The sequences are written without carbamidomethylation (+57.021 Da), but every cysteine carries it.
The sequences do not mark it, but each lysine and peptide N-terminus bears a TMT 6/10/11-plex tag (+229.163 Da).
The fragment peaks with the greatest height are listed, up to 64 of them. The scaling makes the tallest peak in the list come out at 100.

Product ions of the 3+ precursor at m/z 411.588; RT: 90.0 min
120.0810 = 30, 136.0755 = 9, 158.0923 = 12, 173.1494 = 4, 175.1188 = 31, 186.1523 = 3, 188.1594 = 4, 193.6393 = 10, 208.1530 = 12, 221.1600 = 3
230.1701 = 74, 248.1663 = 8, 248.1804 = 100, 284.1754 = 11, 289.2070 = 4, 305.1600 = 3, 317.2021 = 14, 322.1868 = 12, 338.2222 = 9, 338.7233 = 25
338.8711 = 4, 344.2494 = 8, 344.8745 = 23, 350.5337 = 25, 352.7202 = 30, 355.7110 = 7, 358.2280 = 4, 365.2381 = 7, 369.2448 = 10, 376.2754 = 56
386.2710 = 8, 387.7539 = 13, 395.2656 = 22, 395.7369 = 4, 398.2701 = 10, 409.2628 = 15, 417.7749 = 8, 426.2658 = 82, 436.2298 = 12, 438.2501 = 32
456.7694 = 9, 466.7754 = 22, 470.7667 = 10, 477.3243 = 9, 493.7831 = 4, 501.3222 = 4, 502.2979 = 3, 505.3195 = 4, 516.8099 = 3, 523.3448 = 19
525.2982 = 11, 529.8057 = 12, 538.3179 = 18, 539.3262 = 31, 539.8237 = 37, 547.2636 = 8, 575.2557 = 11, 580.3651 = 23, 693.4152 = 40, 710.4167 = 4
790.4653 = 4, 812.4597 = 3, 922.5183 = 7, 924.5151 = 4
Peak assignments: 120.0810 (Imm-F) | 193.6393 (b1++) | 230.1701 (whole tag) | 355.7110 (b5++) | 376.2754 (y1) | 386.2710 (b1) | 395.7369 (y5++) | 426.2658 (b2-NH3) | 523.3448 (y2) | 580.3651 (y3) | 693.4152 (y4) | 710.4167 (b5) | 790.4653 (y5)
Rank 1: RGPP[Oxidation]GFK
Confidence in the match: probable
Formula: C51[13C]8H95N13[15N]2O13
Calculated monoisotopic mass: 1231.7443 Da
Explained intensity: 34%
Bond coverage: 6 of 6
Precursor neutral mass: 1231.742 Da
Order taken from the database: none

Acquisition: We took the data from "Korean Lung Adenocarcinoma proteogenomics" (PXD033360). The biological material was derived from Homo sapiens. Sample conditions: material: lung tissue; clinical group: never-smoker lung adenocarcinoma without EGFR or ALK alteration; extract: tryptic peptides, high-pH reversed-phase fraction, global proteome; fraction: 13. The protease here was trypsin. For these measurements the instrument was Q Exactive and fragmentation was done by HCD.